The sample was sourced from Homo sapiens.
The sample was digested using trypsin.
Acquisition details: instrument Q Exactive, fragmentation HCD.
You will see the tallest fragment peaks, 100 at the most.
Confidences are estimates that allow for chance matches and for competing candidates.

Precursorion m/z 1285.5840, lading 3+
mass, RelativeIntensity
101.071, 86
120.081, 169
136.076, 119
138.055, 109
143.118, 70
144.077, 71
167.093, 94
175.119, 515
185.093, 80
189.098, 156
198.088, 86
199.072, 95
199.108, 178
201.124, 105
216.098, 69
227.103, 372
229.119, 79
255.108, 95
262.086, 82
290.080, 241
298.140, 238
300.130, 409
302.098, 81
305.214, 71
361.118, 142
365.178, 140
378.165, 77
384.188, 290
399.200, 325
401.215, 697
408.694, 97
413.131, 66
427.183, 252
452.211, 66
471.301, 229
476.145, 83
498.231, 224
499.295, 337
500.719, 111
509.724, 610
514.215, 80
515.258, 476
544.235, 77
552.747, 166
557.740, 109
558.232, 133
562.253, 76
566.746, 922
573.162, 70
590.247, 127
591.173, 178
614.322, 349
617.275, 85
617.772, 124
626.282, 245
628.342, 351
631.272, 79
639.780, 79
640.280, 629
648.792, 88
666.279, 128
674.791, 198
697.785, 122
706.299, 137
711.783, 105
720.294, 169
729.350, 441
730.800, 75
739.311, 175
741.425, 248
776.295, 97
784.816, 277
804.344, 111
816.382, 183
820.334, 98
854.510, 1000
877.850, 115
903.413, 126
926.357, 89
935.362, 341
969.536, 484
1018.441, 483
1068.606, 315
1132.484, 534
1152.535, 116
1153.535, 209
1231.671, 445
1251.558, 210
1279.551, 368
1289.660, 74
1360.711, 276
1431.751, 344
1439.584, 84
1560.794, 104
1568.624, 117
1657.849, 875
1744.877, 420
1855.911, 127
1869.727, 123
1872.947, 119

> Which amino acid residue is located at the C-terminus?
Arginine, R.

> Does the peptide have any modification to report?
Yes, a TMTpro tag on the N-terminus, carbamidomethylation on H1 and carbamidomethylation on C9.

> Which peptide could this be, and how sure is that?
1. [TMTpro]-H[Carbamidomethyl]DDSSDNFC[Carbamidomethyl]EADDIQSPEAEYVDLLLNPER - 0.90

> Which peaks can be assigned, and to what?
175.12,y1
401.22,y3
515.26,y4
628.34,y5
741.43,y6
854.51,y7
969.54,y8
1068.61,y9
1231.67,y10
1360.71,y11
1431.75,y12
1560.79,y13
1657.85,y14
1744.88,y15
1872.95,y16
499.30,b1
614.32,b2
729.35,b3
365.18,b3++
816.38,b4
408.69,b4++
903.41,b5
452.21,b5++
1018.44,b6
509.72,b6++
1132.48,b7
566.75,b7++
1279.55,b8
640.28,b8++
1439.58,b9
720.29,b9++
1568.62,b10
784.82,b10++
820.33,b11++
877.85,b12++
1869.73,b13
935.36,b13++
384.19,y3-NH3
498.23,y4-NH3
1855.91,y16-NH3
500.72,b6-H2O++
557.74,b7-H2O++
558.23,b7-NH3++
631.27,b8-H2O++
711.78,b9-NH3++
926.36,b13-H2O++
471.30,a1
1251.56,a8
185.09,internal SP
198.09,internal QS-H2O
199.11,internal PE-CO
201.12,internal DI-CO
216.10,internal QS
227.10,internal PE
229.12,internal DI
262.09,internal C[Carbamidomethyl]E-CO
290.08,internal C[Carbamidomethyl]E
298.14,internal PEA
302.10,internal ADD
361.12,internal C[Carbamidomethyl]EA
378.17,internal YVD
427.18,internal PEAE
476.15,internal C[Carbamidomethyl]EAD
590.25,internal PEAEY
101.07,imm. Q
120.08,imm. F
136.08,imm. Y
305.21,cleaved tag

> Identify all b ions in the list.
b1, b2, b3, b4, b5, b6, b7, b8, b9, b10, b11, b12 and b13.

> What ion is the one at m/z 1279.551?
Ion b8 is the peak at m/z 1279.551: the first 8 residues (HDDSSDNF), charge 1+.

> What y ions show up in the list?
y1, y3, y4, y5, y6, y7, y8, y9, y10, y11, y12, y13, y14, y15 and y16.

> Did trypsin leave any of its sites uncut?
No site was missed.